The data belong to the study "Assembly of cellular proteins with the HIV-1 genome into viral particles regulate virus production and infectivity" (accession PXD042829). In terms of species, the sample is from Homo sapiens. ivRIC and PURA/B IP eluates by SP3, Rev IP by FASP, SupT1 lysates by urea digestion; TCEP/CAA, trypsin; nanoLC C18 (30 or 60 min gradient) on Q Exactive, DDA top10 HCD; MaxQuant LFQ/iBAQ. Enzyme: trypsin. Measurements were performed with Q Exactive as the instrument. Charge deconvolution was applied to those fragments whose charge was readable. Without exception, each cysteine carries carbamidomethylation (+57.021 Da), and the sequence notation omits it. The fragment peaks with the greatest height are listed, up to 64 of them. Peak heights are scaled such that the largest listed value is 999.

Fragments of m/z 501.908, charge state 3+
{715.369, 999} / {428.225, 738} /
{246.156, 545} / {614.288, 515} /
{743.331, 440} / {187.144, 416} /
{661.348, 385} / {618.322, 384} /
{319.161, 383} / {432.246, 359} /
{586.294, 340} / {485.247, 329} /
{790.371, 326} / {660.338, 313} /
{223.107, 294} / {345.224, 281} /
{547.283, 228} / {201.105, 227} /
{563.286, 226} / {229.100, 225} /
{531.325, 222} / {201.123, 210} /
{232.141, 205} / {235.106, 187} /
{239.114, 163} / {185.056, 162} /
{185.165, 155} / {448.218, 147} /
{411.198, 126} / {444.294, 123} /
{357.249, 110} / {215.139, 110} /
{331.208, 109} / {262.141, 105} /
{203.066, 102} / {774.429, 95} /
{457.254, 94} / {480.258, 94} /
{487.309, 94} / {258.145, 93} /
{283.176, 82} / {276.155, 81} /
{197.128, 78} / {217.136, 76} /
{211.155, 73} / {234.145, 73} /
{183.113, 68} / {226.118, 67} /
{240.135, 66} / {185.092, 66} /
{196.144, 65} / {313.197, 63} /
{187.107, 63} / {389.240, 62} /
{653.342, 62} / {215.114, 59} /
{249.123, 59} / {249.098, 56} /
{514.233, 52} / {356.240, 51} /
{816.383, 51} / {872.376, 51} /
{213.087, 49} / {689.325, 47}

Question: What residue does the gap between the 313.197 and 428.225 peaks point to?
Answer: The separation is 115.028, consistent with asparagine (N) with deamidation at residue mass 115.027.

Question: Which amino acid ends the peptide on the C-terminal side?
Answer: Lysine [K].

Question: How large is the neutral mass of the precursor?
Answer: 1502.702 Da = 3 × (m/z − 1.00728).

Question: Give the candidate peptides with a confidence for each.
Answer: RVGN[+0.9840]GEETPMIGDK
Confidence: secure

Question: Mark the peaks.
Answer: 262.141 is y2; 313.197 is b3; 319.161 is y3; 411.198 is b4-NH3; 428.225 is b4; 432.246 is y4; 457.254 is a5; 485.247 is b5; 514.233 is int PMIGD; 563.286 is y5; 586.294 is a6; 614.288 is b6; 660.338 is y6; 743.331 is b7

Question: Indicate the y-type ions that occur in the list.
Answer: y2, y3, y4, y5 and y6.